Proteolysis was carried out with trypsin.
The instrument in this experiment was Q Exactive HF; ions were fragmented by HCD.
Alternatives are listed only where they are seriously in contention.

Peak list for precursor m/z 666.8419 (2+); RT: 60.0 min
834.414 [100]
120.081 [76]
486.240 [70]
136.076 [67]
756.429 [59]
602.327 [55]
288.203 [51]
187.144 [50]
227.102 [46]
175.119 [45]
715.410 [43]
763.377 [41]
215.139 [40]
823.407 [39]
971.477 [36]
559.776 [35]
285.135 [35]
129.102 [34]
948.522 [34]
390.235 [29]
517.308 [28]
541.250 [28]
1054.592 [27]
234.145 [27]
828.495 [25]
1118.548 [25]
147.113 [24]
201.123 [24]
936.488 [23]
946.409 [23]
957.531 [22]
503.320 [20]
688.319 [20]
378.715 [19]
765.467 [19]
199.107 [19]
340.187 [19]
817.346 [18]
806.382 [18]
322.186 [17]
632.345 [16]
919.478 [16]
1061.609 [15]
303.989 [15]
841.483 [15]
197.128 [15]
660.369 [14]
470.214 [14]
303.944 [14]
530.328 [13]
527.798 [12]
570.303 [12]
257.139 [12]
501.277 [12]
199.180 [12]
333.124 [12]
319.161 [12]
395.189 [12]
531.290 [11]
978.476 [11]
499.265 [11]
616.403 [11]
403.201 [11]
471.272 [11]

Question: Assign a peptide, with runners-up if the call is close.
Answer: TLFHAMDTLQR 0.99

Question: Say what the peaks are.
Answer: y1 = 175.119; y4 = 517.308; y5 = 632.345; y6 = 763.377; y7 = 834.414; y8 = 971.477; y8++ = 486.240; y9 = 1118.548; y9++ = 559.776; b2 = 215.139; b4 = 499.265; b5 = 570.303; b2-H2O = 197.128; a2 = 187.144; a4 = 471.272; F immonium = 120.081